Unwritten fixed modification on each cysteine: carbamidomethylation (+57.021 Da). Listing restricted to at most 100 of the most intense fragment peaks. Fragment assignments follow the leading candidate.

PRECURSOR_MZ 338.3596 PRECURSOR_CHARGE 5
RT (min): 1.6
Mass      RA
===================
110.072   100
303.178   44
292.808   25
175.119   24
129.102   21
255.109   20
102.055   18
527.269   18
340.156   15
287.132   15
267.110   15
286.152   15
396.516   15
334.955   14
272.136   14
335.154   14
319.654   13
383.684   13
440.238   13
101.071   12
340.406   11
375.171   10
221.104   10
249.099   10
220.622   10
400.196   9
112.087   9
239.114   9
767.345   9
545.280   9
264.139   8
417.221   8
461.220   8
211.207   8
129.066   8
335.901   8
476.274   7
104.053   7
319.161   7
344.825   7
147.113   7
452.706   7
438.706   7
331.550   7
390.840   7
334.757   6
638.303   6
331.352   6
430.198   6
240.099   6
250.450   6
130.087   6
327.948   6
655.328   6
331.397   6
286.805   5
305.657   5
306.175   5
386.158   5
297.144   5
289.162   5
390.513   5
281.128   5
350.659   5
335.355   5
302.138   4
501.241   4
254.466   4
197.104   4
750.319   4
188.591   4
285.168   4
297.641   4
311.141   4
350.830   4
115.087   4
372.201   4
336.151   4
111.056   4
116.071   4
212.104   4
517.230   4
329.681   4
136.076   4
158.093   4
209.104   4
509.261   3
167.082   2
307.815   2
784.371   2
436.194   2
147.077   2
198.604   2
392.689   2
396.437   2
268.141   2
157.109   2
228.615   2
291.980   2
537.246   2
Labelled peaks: 175.119 -> y1, 303.178 -> y2, 440.238 -> y3, 220.622 -> y3 2+, 527.269 -> y4, 264.139 -> y4 2+, 655.328 -> y5, 784.371 -> y6, 392.689 -> y6 2+, 461.220 -> y7 2+, 307.815 -> y7 3+, 350.830 -> y8 3+, 396.516 -> y9 3+, 430.198 -> y10 3+, 272.136 -> b2, 400.196 -> b3, 501.241 -> b4, 638.303 -> b5, 319.654 -> b5 2+, 767.345 -> b6, 452.706 -> b7 2+, 302.138 -> b7 3+, 517.230 -> b8 2+, 157.109 -> y1-H2O, 158.093 -> y1-NH3, 285.168 -> y2-H2O, 286.152 -> y2-NH3, 509.261 -> y4-H2O, 319.161 -> y5-H2O 2+, 383.684 -> y6-H2O 2+, 255.109 -> b2-NH3, 311.141 -> b5-NH3 2+, 750.319 -> b6-NH3, 375.171 -> b6-H2O 2+, 372.201 -> a3, 334.757 -> precursor-H2O 5+, 334.955 -> precursor-NH3 5+, 221.104 -> internal TH-H2O, 239.114 -> internal TH, 249.099 -> internal HE-H2O, 267.110 -> internal HE, 101.071 -> imm. Q, 102.055 -> imm. E, 110.072 -> imm. H, 112.087 -> imm. R-NH3, 335.154 -> precursor-NH3 5+ 13C, 335.355 -> precursor-NH3 5+ 13C2
Candidate: DRQTHEHEQSHQR
Confidence: 99%
Theoretical neutral mass: 1686.7571 Da; Mass error: +2.7 ppm; Protein's organism: Homo sapiens

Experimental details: This sample is of Homo sapiens origin. The sample: material: stimulated saliva; extract: LysC and trypsin digest; method: nano-LC C18 reversed phase, Q Exactive HF, top12 DDA HCD. Peptides were generated by digestion with trypsin. The fragmentation method was HCD.